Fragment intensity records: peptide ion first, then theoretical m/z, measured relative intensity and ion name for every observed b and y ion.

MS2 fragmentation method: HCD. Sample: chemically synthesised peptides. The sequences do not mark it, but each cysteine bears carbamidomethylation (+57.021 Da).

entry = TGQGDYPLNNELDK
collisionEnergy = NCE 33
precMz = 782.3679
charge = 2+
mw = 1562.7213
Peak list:
	productMz:147.1128 | I:19 | ion:y1
	productMz:159.0764 | I:28 | ion:b2
	productMz:262.1397 | I:26 | ion:y2
	productMz:287.1350 | I:18 | ion:b3
	productMz:344.1565 | I:9 | ion:b4
	productMz:375.2238 | I:9 | ion:y3
	productMz:459.1834 | I:15 | ion:b5
	productMz:471.7482 | I:7 | ion:y8^2+
	productMz:504.2664 | I:8 | ion:y4
	productMz:618.3093 | I:17 | ion:y5
	productMz:622.2467 | I:4 | ion:b6
	productMz:732.3522 | I:28 | ion:y6
	productMz:845.4363 | I:15 | ion:y7
	productMz:942.4891 | I:100 | ion:y8
	productMz:1105.5524 | I:23 | ion:y9
	productMz:1220.5793 | I:3 | ion:y10
	productMz:1277.6008 | I:10 | ion:y11

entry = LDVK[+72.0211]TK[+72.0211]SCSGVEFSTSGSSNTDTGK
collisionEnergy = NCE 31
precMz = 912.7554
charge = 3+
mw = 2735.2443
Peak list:
	productMz:147.1128 | I:52 | ion:y1
	productMz:204.1343 | I:14 | ion:y2
	productMz:229.1183 | I:35 | ion:b2
	productMz:261.1319 | I:10 | ion:y5^2+
	productMz:305.1819 | I:37 | ion:y3
	productMz:328.1867 | I:12 | ion:b3
	productMz:415.2369 | I:24 | ion:b6^2+
	productMz:420.2089 | I:12 | ion:y4
	productMz:433.6961 | I:1 | ion:y9^2+
	productMz:458.7529 | I:1 | ion:b7^2+
	productMz:477.2122 | I:2 | ion:y10^2+
	productMz:521.2566 | I:37 | ion:y5
	productMz:527.7360 | I:4 | ion:y11^2+
	productMz:528.3028 | I:38 | ion:b4
	productMz:538.7682 | I:4 | ion:b8^2+
	productMz:571.2520 | I:5 | ion:y12^2+
	productMz:629.3505 | I:12 | ion:b5
	productMz:635.2995 | I:22 | ion:y6
	productMz:709.3075 | I:10 | ion:y14^2+
	productMz:722.3315 | I:35 | ion:y7
	productMz:787.3525 | I:2 | ion:y16^2+
	productMz:809.3635 | I:13 | ion:y8
	productMz:829.4666 | I:33 | ion:b6
	productMz:866.3850 | I:100 | ion:y9
	productMz:916.4986 | I:9 | ion:b7
	productMz:953.4171 | I:57 | ion:y10
	productMz:1007.9673 | I:1 | ion:b18^2+
	productMz:1054.4647 | I:43 | ion:y11
	productMz:1141.4967 | I:35 | ion:y12
	productMz:1205.0398 | I:5 | ion:y22^2+
	productMz:1216.5421 | I:1 | ion:b22^2+
	productMz:1220.5828 | I:6 | ion:b10
	productMz:1288.5652 | I:14 | ion:y13
	productMz:1417.6078 | I:6 | ion:y14
	productMz:1516.6761 | I:6 | ion:y15

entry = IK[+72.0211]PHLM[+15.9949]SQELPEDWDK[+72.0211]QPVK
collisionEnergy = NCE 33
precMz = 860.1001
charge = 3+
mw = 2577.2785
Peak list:
	productMz:147.1128 | I:13 | ion:y1
	productMz:246.1812 | I:2 | ion:y2
	productMz:314.2074 | I:31 | ion:b2
	productMz:331.2052 | I:1 | ion:b5^2+
	productMz:343.2340 | I:40 | ion:y3
	productMz:404.7229 | I:4 | ion:b6^2+
	productMz:448.2390 | I:2 | ion:b7^2+
	productMz:471.2926 | I:6 | ion:y4
	productMz:486.7611 | I:1 | ion:y7^2+
	productMz:512.2682 | I:13 | ion:b8^2+
	productMz:548.3191 | I:6 | ion:b4
	productMz:576.7896 | I:25 | ion:b9^2+
	productMz:633.3315 | I:2 | ion:b10^2+
	productMz:657.3223 | I:40 | ion:y10^2+
	productMz:661.4032 | I:7 | ion:b5
	productMz:671.4086 | I:20 | ion:y5
	productMz:713.8643 | I:3 | ion:y11^2+
	productMz:786.4356 | I:18 | ion:y6
	productMz:808.4386 | I:11 | ion:b6
	productMz:895.4706 | I:6 | ion:b7
	productMz:972.5149 | I:20 | ion:y7
	productMz:1023.5292 | I:10 | ion:b8
	productMz:1084.5200 | I:3 | ion:y17^2+
	productMz:1087.5419 | I:34 | ion:y8
	productMz:1118.5332 | I:16 | ion:b17^2+
	productMz:1133.0464 | I:3 | ion:y18^2+
	productMz:1152.5718 | I:39 | ion:b9
	productMz:1216.5845 | I:20 | ion:y9
	productMz:1216.5938 | I:20 | ion:b19^2+
	productMz:1265.6559 | I:23 | ion:b10
	productMz:1313.6372 | I:100 | ion:y10
	productMz:1426.7213 | I:6 | ion:y11
	productMz:1555.7639 | I:2 | ion:y12
	productMz:1606.7781 | I:2 | ion:b13